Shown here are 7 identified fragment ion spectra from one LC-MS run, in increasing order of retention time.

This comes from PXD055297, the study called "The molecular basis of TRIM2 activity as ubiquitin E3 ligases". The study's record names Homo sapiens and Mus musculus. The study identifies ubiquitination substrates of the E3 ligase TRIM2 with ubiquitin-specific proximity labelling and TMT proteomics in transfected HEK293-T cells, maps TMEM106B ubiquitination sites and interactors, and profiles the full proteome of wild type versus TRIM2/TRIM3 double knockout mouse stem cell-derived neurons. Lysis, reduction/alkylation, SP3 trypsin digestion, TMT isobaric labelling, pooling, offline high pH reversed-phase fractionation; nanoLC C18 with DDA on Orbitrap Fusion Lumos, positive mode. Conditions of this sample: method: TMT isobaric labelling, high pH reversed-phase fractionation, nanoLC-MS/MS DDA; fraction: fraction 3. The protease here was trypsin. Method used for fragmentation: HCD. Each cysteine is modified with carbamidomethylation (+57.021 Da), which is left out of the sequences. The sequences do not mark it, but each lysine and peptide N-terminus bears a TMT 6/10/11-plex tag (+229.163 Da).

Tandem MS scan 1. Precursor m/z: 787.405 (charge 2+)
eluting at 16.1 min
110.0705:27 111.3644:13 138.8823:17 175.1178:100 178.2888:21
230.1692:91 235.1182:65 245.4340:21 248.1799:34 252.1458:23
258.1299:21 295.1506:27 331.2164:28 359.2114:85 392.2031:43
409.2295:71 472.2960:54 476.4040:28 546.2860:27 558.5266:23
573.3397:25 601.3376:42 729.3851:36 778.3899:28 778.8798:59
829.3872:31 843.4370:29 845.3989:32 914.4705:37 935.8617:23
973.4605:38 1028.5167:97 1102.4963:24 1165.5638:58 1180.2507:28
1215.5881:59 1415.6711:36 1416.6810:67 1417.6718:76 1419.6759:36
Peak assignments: {"175.12": "y1", "409.23": "y3", "546.29": "y4", "845.40": "y7", "973.46": "y8", "1102.50": "y9", "1215.59": "y10", "359.21": "b1", "472.30": "b2", "601.34": "b3", "729.39": "b4", "843.44": "b5", "914.47": "b6", "1028.52": "b7", "1165.56": "b8", "295.15": "y2-NH3", "392.20": "y3-NH3", "331.22": "a1", "573.34": "a3", "778.39": "p-H2O²⁺", "778.88": "p-NH3²⁺", "235.12": "HP internal", "110.07": "Imm-H", "230.17": "whole tag"}
Putative IDs:
1. ELEQNANHPHR (confidence 0.99)
Calculated monoisotopic mass: 1572.7960 Da
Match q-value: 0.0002

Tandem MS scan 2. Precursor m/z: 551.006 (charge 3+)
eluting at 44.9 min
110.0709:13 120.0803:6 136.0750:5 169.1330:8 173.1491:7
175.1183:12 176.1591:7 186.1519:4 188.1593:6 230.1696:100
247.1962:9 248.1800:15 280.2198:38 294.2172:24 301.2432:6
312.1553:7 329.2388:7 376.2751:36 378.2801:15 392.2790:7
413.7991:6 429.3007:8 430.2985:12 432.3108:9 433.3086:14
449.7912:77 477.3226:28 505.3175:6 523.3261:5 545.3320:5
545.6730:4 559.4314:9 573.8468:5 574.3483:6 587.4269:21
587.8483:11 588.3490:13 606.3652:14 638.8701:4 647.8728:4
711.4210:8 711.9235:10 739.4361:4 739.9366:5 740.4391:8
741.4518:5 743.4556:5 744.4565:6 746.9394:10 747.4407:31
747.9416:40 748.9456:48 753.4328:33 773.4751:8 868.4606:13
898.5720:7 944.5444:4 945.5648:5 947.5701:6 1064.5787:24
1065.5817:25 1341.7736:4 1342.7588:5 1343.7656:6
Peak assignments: {"376.28": "y1", "477.32": "y2", "606.37": "y3", "753.43": "y4", "868.46": "y5", "1064.58": "y7", "587.43": "b1", "294.22": "b1²⁺", "392.28": "b3²⁺", "898.57": "b4", "449.79": "b4²⁺", "523.33": "b5²⁺", "587.85": "b6²⁺", "588.35": "y3-H2O", "559.43": "a1", "545.33": "p-NH3³⁺", "312.16": "PVD internal", "120.08": "Imm-F", "230.17": "whole tag", "1065.58": "y7 13C"}
Putative IDs:
1. KPVDFETK (confidence 0.99)
Calculated monoisotopic mass: 1649.9961 Da
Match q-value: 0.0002

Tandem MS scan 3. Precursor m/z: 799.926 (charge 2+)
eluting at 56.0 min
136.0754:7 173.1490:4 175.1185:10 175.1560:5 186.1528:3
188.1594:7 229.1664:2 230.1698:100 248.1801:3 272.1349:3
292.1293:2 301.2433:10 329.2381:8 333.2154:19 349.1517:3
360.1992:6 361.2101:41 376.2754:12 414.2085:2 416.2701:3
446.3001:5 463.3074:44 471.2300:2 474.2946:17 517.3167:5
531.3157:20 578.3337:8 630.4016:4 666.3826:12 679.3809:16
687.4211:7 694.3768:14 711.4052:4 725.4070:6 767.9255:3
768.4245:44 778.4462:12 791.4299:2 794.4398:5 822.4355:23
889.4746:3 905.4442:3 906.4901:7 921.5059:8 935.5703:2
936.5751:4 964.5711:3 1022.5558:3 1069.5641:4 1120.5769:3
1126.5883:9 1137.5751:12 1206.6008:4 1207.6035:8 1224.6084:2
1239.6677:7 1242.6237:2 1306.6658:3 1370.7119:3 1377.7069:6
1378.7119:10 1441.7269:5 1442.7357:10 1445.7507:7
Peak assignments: {"175.12": "y1", "360.20": "y3", "329.24": "b1", "416.27": "b2", "517.32": "b3", "630.40": "b4", "687.42": "b5", "272.13": "y2-NH3", "471.23": "y4-H2O", "905.44": "y8-CH4SO", "301.24": "a1", "767.93": "p-CH4SO²⁺", "136.08": "Imm-Y", "230.17": "whole tag"}
Putative IDs:
1. VSTLGLYM[Oxidation]EANR (confidence 0.90)
Calculated monoisotopic mass: 1597.8337 Da
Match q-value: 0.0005
Probably co-isolated: MLGYQVTDSK [z=2] - y1 376.28, y2 463.31, b2 474.29, b3 531.32, y3 578.33, y4 679.38, b4 694.38, y5 778.45, b5 822.44, b6 921.51, b7 1022.56, y7 1069.56, y8 1126.59, b8 1137.58, b9 1224.61

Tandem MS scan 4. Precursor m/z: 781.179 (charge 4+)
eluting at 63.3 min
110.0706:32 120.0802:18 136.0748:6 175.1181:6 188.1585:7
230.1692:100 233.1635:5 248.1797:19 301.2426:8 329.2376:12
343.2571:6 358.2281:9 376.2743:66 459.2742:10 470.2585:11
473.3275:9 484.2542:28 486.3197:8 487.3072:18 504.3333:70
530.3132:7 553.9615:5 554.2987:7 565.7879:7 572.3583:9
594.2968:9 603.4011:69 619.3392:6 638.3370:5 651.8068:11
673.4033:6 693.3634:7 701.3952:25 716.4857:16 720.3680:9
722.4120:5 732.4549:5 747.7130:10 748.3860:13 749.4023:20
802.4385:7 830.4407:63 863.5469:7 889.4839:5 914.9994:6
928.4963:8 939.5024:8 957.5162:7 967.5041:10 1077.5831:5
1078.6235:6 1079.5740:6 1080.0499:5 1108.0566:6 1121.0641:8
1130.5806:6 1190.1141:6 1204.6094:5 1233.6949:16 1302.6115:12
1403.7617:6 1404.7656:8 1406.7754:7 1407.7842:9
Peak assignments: {"376.27": "y1", "504.33": "y2", "603.40": "y3", "716.49": "y4", "863.55": "y5", "358.23": "b1", "459.27": "b2", "572.36": "b3", "701.40": "b4", "830.44": "b5", "967.50": "b6", "484.25": "b6²⁺", "565.79": "b7²⁺", "594.30": "b8²⁺", "1302.61": "b9", "651.81": "b9²⁺", "553.96": "b10³⁺", "928.50": "b12²⁺", "619.34": "b12³⁺", "638.34": "b13³⁺", "486.32": "y2-H2O", "487.31": "y2-NH3", "1121.06": "b17-H2O²⁺", "673.40": "a4", "939.50": "a6", "530.31": "GDK internal", "110.07": "Imm-H", "120.08": "Imm-F", "136.07": "Imm-Y", "230.17": "whole tag", "554.30": "b10³⁺ 13C"}
Putative IDs:
1. QTLEEHYGDKPVGMGGTFIVQK (confidence 0.99)
Calculated monoisotopic mass: 3120.6886 Da
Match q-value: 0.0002

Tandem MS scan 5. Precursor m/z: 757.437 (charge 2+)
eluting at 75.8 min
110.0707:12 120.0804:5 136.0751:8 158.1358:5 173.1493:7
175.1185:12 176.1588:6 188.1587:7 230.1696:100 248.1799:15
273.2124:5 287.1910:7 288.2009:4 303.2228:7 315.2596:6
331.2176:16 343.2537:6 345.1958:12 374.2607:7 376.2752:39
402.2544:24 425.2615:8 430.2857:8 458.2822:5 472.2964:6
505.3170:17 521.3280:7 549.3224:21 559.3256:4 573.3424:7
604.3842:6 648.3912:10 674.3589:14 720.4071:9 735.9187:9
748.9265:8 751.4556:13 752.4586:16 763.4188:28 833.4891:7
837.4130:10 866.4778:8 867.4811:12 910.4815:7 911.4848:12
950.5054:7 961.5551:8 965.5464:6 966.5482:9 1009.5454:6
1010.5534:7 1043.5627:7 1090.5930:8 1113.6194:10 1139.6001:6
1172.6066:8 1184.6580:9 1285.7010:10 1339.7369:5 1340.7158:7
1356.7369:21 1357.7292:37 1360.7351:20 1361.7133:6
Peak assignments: {"376.28": "y1", "505.32": "y2", "604.38": "y3", "751.46": "y4", "866.48": "y5", "965.55": "y6", "331.22": "b1", "402.25": "b2", "549.32": "b3", "648.39": "b4", "763.42": "b5", "910.48": "b6", "1009.55": "b7", "303.22": "a1", "374.26": "a2", "521.33": "a3", "748.93": "p-NH3²⁺", "120.08": "Imm-F", "230.17": "whole tag", "1010.55": "b7 13C"}
Putative IDs:
1. TAFVDFVEK (confidence 0.99)
Calculated monoisotopic mass: 1512.8594 Da
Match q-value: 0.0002

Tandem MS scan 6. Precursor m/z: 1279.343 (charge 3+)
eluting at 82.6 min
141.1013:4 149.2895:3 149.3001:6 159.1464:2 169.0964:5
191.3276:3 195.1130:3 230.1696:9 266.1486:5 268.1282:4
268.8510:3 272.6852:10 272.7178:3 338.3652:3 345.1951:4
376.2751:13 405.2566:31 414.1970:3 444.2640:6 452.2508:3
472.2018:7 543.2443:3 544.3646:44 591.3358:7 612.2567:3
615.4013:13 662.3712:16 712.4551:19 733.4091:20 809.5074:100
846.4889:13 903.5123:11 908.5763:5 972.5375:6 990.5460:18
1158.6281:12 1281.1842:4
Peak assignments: {"376.28": "y1", "544.36": "y3", "272.69": "y3²⁺", "615.40": "y4", "712.46": "y5", "809.51": "y6", "405.26": "y6²⁺", "908.58": "y7", "345.20": "b1", "444.26": "b2", "591.34": "b3", "662.37": "b4", "733.41": "b5", "846.49": "b6", "903.51": "b7", "990.55": "b8", "1158.63": "b10", "972.54": "b8-H2O", "141.10": "PA-CO internal", "169.10": "PA internal", "195.11": "PP internal", "266.15": "PAP internal", "472.20": "PSTAD internal", "230.17": "whole tag"}
Putative IDs:
1. DVFAALGSPAPATGASGQASELAPSTADSAVPPAPAK (confidence 0.90)
Calculated monoisotopic mass: 3835.0045 Da
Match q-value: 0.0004
Source protein: Neural cell adhesion molecule 1 (Ncam1, A0A0A6YY91)

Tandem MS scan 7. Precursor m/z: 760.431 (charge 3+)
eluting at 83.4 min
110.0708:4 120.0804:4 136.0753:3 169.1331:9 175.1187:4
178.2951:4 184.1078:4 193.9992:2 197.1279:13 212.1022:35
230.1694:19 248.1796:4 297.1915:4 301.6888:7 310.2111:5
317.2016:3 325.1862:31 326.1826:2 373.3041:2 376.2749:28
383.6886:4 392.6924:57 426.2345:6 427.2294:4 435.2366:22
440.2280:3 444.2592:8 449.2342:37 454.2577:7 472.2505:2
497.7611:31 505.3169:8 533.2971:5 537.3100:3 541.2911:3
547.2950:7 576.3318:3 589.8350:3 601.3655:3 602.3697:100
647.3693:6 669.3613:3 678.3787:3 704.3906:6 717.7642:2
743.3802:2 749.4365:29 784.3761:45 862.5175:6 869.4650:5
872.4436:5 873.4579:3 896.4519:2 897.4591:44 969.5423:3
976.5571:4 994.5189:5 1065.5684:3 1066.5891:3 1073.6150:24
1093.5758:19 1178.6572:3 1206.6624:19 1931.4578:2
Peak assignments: {"376.27": "y1", "505.32": "y2", "602.37": "y3", "301.69": "y3²⁺", "749.44": "y4", "862.52": "y5", "976.56": "y6", "1073.62": "y7", "537.31": "y7²⁺", "317.20": "b1", "454.26": "b2", "541.29": "b3", "784.38": "b5", "392.69": "b5²⁺", "897.46": "b6", "449.23": "b6²⁺", "994.52": "b7", "497.76": "b7²⁺", "1093.58": "b8", "547.30": "b8²⁺", "1206.66": "b9", "383.69": "b5-H2O²⁺", "440.23": "b6-H2O²⁺", "869.47": "a6", "169.13": "PV-CO internal", "184.11": "PN-CO internal", "197.13": "PV internal", "212.10": "PN internal", "310.21": "IPV internal", "325.19": "IPN internal", "472.25": "PNLF internal", "110.07": "Imm-H", "120.08": "Imm-F", "230.17": "whole tag"}
Putative IDs:
1. SHSQDIPVIPNLFPEK (confidence 0.99)
Calculated monoisotopic mass: 2278.2727 Da
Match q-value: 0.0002
Source protein: Sodium-dependent multivitamin transporter (Slc5a6, Q5U4D8)